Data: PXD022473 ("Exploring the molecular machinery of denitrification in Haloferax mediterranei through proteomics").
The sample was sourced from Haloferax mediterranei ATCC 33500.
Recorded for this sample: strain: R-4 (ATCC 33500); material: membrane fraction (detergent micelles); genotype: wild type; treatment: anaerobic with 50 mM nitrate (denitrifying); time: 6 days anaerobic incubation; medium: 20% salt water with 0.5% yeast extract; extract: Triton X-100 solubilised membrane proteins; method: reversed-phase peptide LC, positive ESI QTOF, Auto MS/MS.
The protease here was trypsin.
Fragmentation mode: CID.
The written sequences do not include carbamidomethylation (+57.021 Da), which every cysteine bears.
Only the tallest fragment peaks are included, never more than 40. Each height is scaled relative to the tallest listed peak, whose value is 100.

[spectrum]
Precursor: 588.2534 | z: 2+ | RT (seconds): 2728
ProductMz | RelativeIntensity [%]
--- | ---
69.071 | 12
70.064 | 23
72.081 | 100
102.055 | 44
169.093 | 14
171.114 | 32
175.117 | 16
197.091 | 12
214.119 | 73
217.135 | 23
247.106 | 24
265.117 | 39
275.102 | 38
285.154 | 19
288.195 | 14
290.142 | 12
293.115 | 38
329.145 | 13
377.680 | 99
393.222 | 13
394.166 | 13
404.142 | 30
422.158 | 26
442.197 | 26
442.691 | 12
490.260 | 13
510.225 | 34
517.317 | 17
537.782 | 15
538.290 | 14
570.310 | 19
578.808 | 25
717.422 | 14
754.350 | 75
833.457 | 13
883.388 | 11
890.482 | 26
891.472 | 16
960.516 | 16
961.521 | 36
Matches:
#1 EYEPFGYDR, probability 99%
Molecular formula: C54H70N12O18 | Calculated monoisotopic mass: 1174.4931 Da | Matched intensity: 51% | Cleavages seen: 6 of 8 | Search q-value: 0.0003 | Observed mass: 1174.492 Da | Order not shown by the fragments: E1-Y2, G6-Y7
Peak identities:
| m/z | ion |
|---|---|
| 175.117 | y1 |
| 290.142 | y2 |
| 510.225 | y4 |
| 329.145 | y5(2+) |
| 754.350 | y6 |
| 377.680 | y6(2+) |
| 883.388 | y7 |
| 442.197 | y7(2+) |
| 293.115 | b2 |
| 422.158 | b3 |
| 247.106 | y4-17(2+) |
| 275.102 | b2-18 |
| 404.142 | b3-18 |
| 102.055 | a1 |
| 265.117 | a2 |
| 394.166 | a3 |
| 70.064 | Imm-P |